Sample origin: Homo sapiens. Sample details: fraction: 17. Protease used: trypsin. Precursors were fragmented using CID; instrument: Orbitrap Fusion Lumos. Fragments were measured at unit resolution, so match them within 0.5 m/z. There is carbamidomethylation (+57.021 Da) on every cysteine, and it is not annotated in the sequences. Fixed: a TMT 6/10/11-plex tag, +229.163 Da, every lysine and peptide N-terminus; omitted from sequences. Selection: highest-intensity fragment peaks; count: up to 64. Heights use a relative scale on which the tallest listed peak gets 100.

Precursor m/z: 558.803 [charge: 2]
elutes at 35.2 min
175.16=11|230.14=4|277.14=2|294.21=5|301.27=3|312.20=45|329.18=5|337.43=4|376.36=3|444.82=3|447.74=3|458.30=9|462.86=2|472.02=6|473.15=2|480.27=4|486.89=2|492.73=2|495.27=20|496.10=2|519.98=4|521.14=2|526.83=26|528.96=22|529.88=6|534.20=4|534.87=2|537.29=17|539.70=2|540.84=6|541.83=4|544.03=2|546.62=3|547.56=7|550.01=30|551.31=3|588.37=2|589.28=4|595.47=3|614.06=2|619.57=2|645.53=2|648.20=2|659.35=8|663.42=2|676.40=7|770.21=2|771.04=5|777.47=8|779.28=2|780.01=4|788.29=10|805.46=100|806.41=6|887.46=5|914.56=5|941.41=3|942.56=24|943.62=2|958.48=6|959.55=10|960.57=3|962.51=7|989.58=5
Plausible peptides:
* VEAFEHR	99%
Molecular formula: C47[13C]4H78N13[15N]O14
Protein: Exosome RNA helicase MTR4 (MTREX, P42285)
Position in protein: 797-803
Species: Homo sapiens
Order not shown by the fragments: none
Matched peaks: 805.46 -> b5, 312.20 -> y2, 550.01 -> p-H2O++, 942.56 -> b6, 175.16 -> y1, 788.29 -> y6, 458.30 -> b2, 659.35 -> y5, 777.47 -> a5, 676.40 -> b4, 806.41 -> b5 13C, 914.56 -> a6, 329.18 -> b1, 294.21 -> y2-H2O, 301.27 -> a1, 588.37 -> y4, 943.62 -> b6 13C